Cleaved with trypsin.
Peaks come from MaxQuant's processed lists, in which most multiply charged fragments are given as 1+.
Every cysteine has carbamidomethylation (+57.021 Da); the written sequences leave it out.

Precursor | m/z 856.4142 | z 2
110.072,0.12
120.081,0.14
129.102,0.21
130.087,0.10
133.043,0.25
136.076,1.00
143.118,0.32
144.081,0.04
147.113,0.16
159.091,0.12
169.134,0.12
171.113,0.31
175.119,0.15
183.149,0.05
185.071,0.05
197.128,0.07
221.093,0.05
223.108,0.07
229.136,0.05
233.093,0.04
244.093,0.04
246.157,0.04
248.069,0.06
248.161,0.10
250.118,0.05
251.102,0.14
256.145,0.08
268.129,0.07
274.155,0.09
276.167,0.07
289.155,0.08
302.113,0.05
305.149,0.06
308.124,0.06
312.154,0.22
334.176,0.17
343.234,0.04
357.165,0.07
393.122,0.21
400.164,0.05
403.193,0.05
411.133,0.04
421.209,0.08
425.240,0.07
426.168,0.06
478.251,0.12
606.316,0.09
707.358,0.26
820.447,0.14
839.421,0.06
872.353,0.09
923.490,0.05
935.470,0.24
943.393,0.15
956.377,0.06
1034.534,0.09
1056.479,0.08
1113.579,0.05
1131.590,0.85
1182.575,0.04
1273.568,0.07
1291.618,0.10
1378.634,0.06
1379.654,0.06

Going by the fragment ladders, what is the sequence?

Taking the precursor at m/z 856.4142 with its charge of 2+, we get a neutral mass of 1710.814 Da.

The y series goes from the C-terminus, and its starting value is water plus a proton (19.018):
y1 147.113: +128.095 = K
y2 248.161: +101.048 = T
y4 478.251: +230.090 = a mass that would fit E + T, or M + V
y5 606.316: +128.065 = Q
y6 707.358: +101.042 = T
y7 820.447: +113.089 = L/I
y8 935.470: +115.023 = D
y9 1034.534: +99.064 = V
y10 1131.590: +97.056 = P
y11 1291.618: +160.028 = C(+57.02)
Between the last y ion and the whole peptide (MH+): 420.20 = a gap, not read here

From a start of one proton (1.007), the b ions read from the N-terminal end:
b2 171.113: +170.106 = a mass that would fit A + V, or G + L/I
b3 334.176: +163.063 = Y
b4 421.209: +87.033 = S

These singly charged ions give only part of the sequence: <gap 170.106>YSCPVDLTQ<gap 230.090>TK. Any L could be I.

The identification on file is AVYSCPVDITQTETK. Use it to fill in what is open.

- AV: calculated 170.106, observed 170.106
- TE: calculated 230.090, observed 230.090
The whole peptide comes to 1710.813 Da, against 1710.814 measured.

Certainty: almost certain, 99%
Annotated peaks:
y1-H2O	129.102
y1-NH3	130.087
immonium C(cam)	133.043
immonium Y	136.076
a2	143.118
y1	147.113
internal PV-CO	169.134
b2	171.113
internal PV	197.128
internal YS-CO	223.108
internal YS-H2O	233.093
internal SC	248.069
y2	248.161
internal YS	251.102
internal PVD	312.154
b3	334.176
internal YSC-H2O	393.122
internal YSC	411.133
b4	421.209
internal PVDI	425.240
y4	478.251
y5	606.316
y6	707.358
y7	820.447
y8	935.470
y9	1034.534
y10-H2O	1113.579
y10	1131.590
y11	1291.618